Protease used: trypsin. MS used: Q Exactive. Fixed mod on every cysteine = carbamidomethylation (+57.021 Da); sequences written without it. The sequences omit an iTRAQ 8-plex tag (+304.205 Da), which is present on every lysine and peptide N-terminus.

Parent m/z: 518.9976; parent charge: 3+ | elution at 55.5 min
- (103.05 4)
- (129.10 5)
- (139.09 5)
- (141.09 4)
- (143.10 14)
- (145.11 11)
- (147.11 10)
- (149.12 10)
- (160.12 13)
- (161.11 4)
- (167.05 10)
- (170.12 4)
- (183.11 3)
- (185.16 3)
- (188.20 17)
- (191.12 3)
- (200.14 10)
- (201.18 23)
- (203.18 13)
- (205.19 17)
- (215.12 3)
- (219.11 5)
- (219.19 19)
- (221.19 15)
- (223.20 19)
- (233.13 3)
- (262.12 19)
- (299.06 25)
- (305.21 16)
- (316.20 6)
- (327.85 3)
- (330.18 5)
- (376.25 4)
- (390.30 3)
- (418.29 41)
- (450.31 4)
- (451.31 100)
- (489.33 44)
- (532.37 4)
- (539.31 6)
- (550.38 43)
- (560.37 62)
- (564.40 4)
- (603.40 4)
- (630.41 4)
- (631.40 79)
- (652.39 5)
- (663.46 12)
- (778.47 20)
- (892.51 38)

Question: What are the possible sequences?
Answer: LAAAFNLVK
Reliability: 0.99

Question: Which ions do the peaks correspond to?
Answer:
ion	m/z
internal-AF-28	191.12
internal-AF	219.11
internal-FN	262.12
whole tag	305.21
a1	390.30
b1	418.29
y1	451.31
b2	489.33
a3	532.37
y2	550.38
b3	560.37
b4	631.40
y3	663.46
b5	778.47
b6	892.51

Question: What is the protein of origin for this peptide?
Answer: ATP-dependent 6-phosphofructokinase (PFK, A0A142G5I6), residues 99 to 107.